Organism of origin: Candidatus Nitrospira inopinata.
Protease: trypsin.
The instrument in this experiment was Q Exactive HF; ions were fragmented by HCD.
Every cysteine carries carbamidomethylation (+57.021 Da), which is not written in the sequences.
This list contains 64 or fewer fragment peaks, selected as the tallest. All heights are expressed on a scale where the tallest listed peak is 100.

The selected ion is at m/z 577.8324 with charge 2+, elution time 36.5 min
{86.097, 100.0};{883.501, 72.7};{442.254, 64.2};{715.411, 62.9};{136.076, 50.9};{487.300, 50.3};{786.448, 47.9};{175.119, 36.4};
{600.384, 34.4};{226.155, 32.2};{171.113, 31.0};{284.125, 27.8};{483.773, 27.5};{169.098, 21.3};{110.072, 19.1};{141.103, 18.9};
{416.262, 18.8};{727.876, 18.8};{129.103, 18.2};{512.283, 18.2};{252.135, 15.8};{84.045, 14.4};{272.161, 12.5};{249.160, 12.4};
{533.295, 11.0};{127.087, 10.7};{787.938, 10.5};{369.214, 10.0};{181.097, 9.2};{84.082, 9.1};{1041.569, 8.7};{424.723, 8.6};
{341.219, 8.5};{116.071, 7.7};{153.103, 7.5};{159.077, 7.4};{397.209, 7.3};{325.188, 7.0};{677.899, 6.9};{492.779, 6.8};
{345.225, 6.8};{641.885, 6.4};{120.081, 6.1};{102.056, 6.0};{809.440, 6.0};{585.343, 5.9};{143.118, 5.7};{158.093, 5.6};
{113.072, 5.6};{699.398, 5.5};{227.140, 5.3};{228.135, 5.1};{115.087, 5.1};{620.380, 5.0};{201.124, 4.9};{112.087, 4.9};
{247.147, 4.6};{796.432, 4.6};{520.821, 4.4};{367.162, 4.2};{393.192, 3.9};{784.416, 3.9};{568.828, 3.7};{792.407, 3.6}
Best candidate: LGTPADIAAAVR
Est. probability: 99%
PTMs: none
Chemical formula: C50H87N15O16
Theoretical neutral mass: 1153.6455 Da
Backbone bonds with an ion: 10 of 11
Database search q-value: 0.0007
From protein: 3-oxoacyl-[acyl-carrier-protein] reductase (fabG, A0A0S4KU73)
Protein positions: 214-225
Organism: Candidatus Nitrospira
Neutral mass: 1153.650 Da
Order taken from the database: A10-V11
Explained peaks: 86.097 -> L/I immonium, 883.501 -> y9, 442.254 -> y9 2+, 715.411 -> y7, 487.300 -> y5, 786.448 -> y8, 175.119 -> y1, 600.384 -> y6, 171.113 -> b2, 284.125 -> int PAD, 483.773 -> y10-H2O 2+, 169.098 -> int PA, 141.103 -> int PA-CO, 416.262 -> y4, 512.283 -> y11-H2O 2+, 272.161 -> b3, 369.214 -> b4, 1041.569 -> y11, 341.219 -> a4, 153.103 -> b2-H2O, 159.077 -> int GT, 397.209 -> int PADI, 492.779 -> y10 2+, 345.225 -> y3, 143.118 -> a2, 158.093 -> y1-NH3, 112.087 -> R-NH3 immonium, 568.828 -> parent-H2O 2+